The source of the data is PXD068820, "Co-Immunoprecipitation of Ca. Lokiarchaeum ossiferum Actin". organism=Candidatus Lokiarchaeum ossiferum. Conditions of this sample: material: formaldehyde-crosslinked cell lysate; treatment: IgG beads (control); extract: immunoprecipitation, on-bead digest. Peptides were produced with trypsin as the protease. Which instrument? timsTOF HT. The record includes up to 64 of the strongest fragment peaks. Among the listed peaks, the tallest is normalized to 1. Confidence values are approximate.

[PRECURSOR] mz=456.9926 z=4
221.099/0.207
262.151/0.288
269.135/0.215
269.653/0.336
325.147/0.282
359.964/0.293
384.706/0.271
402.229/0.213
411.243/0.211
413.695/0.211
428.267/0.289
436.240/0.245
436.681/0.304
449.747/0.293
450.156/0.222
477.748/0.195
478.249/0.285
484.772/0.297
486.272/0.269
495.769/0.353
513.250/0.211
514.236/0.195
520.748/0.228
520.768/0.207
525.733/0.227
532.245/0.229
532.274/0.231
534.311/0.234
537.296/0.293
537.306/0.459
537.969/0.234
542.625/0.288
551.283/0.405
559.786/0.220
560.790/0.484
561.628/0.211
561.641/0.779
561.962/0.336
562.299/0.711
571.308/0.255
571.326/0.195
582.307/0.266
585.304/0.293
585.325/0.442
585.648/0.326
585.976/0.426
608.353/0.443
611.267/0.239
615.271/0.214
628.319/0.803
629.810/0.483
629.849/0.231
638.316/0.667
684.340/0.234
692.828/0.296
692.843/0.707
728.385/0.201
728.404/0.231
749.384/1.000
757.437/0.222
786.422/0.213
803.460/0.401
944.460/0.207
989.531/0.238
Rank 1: AAGKIEHEWFEVPRR [99%]
Modifications: none | Elemental formula: C83H125N25O22 | Monoisotopic mass: 1823.9431 Da | Precursor mass error: -1.0 ppm | Matched intensity: 31% | Backbone bonds with an ion: 10 of 14 | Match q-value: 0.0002 | Species: Candidatus Lokiarchaeum | Neutral mass: 1823.941 Da | Residues the ladder does not order: F10-V12, P13-R15
Matched peaks:
y6(2+) 402.23
y3-17 411.24
y3 428.27
y7-18(2+) 486.27
y12(3+) 542.63
y8-17(2+) 551.28
y8(2+) 559.79
y13(3+) 561.63
y13(3+) isotope 561.96
y14(3+) 585.30
y9(2+) 628.32
y10-17(2+) 684.34
y10(2+) 692.84
y11(2+) 749.38
y6-17 786.42
y6 803.46
y7 989.53